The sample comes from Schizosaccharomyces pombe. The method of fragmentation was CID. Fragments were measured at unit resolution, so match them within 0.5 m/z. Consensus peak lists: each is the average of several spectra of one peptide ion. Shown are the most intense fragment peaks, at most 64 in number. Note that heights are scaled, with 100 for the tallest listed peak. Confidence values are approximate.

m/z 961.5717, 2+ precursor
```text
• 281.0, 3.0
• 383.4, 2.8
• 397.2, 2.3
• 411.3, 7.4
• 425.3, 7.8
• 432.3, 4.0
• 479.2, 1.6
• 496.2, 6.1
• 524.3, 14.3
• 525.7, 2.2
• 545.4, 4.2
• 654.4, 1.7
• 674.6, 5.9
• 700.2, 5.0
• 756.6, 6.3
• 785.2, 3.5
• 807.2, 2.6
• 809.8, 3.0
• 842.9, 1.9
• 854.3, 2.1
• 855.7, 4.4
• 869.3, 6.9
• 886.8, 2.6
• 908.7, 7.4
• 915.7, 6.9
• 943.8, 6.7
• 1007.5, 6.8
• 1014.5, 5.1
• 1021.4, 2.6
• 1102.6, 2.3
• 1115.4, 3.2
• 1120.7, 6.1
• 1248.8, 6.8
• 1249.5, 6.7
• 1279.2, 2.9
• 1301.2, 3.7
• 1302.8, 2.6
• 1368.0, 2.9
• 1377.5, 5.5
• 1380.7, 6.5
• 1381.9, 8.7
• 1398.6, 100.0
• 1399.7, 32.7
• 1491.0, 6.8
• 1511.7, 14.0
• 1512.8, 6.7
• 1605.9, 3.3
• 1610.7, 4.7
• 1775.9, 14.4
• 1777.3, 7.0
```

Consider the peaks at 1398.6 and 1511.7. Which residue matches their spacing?
Gap 113.1: leucine or isoleucine (L/I), residue mass 113.1.

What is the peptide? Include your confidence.
LVVVLPWTVLQELDGLK (confidence 0.99)

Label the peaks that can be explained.
383.4 [a4], 411.3 [b4], 432.3 [y4], 496.2 [a5], 524.3 [b5], 545.4 [y5], 756.6 [y13++], 855.7 [y15++], 908.7 [b8], 1007.5 [b9], 1014.5 [y9], 1102.6 [b10-H2O], 1115.4 [y10], 1120.7 [b10], 1248.8 [b11], 1380.7 [y12-H2O], 1381.9 [y12-NH3], 1398.6 [y12], 1399.7 [y12 isotope], 1491.0 [b13], 1511.7 [y13], 1512.8 [y13 isotope], 1605.9 [b14], 1610.7 [y14], 1775.9 [b16]

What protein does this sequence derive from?
Transcriptional protein swt1 (swt1, Q9P7J1), residues 100 to 116.

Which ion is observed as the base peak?
Ion: y12. m/z: 1398.6. Corresponds to the last 12 residues (PWTVLQELDGLK), charge 1+.

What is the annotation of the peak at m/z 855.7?
That peak, m/z 855.7, is y15++: the last 15 residues (VVLPWTVLQELDGLK), charge 2+.

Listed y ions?
y4, y5, y9, y10, y12, y13, y14 and y15.